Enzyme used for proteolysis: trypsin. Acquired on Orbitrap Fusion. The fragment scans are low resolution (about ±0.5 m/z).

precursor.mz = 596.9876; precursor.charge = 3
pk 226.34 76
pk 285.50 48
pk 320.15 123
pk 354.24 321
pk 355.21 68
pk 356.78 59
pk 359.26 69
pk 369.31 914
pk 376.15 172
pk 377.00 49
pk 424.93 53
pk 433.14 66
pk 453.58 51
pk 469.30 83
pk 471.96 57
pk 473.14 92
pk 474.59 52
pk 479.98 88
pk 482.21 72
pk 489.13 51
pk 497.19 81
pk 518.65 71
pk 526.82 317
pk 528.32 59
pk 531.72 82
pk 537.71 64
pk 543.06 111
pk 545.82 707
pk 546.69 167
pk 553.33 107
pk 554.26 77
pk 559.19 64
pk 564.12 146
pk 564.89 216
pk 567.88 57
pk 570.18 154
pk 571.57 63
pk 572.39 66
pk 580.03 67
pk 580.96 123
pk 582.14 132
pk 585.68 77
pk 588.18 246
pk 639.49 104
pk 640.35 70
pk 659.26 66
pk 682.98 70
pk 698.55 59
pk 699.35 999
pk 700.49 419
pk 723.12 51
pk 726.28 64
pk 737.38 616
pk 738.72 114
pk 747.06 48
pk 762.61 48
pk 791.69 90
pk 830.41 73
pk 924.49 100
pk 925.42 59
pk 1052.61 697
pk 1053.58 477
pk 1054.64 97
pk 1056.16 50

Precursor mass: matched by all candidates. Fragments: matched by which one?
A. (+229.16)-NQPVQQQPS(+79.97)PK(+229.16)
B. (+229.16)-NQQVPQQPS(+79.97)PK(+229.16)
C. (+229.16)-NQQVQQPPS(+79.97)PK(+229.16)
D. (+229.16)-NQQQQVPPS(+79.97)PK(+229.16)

B. Match counts for b and y ions: 12 for A, 14 for B, 12 for C and 10 for D.

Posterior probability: 99%
Peak annotations: 320.15 (y4-H3PO4++), 359.26 (y1-NH3+), 369.31 (y4++), 376.15 (y1+), 377.00 (y1+ isotope), 433.14 (y5++), 497.19 (y6++), 526.82 (b7++), 545.82 (y7++), 572.39 (a3+), 639.49 (y4-H3PO4+), 699.35 (b4+), 700.49 (b4+ isotope), 737.38 (y4+), 924.49 (b6+), 925.42 (b6+ isotope), 1052.61 (b7+), 1053.58 (b7+ isotope)